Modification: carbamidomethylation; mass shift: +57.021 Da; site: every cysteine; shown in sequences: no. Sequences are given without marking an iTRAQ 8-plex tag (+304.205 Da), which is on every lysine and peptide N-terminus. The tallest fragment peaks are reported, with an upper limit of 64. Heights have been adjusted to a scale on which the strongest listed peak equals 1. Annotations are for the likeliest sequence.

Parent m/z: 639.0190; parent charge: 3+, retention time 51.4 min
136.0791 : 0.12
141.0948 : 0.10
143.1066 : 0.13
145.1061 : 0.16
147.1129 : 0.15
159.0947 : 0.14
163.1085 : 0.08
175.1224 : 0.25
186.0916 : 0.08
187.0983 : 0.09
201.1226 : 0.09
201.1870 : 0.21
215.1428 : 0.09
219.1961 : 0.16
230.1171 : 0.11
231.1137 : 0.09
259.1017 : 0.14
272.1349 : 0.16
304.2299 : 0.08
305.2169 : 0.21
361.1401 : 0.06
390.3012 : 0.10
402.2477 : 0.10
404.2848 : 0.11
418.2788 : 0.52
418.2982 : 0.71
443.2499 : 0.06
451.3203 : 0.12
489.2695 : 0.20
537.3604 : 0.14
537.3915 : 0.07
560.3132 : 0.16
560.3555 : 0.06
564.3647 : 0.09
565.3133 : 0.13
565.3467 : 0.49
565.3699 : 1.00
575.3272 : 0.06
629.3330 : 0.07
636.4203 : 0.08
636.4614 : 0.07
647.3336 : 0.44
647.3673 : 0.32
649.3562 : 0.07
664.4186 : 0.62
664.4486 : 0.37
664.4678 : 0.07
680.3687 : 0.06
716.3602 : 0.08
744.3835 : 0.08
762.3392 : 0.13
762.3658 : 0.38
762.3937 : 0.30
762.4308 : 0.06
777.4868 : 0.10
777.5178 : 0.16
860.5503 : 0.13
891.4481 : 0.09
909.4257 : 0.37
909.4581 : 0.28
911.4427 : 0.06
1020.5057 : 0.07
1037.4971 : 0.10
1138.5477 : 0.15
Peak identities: 175.1224 -> y_1, 402.2477 -> y_3, 489.2695 -> y_4, 560.3132 -> y_5, 762.3658 -> y_7, 909.4581 -> y_8, 1037.4971 -> y_9, 1138.5477 -> y_10, 418.2982 -> b_1, 565.3699 -> b_2, 777.5178 -> b_4, 272.1349 -> y_2-NH3, 629.3330 -> y_6-H2O, 891.4481 -> y_8-H2O, 860.5503 -> b_5-H2O, 390.3012 -> a_1, 537.3604 -> a_2
Leading candidate: IFVLTQFN[Deamidated]SASLNR
How sure: near certain, 98%
Explained intensity: 36% | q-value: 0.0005 | Residues the ladder does not order: V3-L4, N8-S9, L12-N13

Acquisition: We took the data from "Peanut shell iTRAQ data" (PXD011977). The sample was sourced from Arachis hypogaea. Sample conditions: run type: fraction series; material: shell; extract: high-pH reversed-phase peptide fraction; itraq channels: mixed treatment conditions. Peptides were produced with trypsin as the protease. The measurements were made on TripleTOF 5600.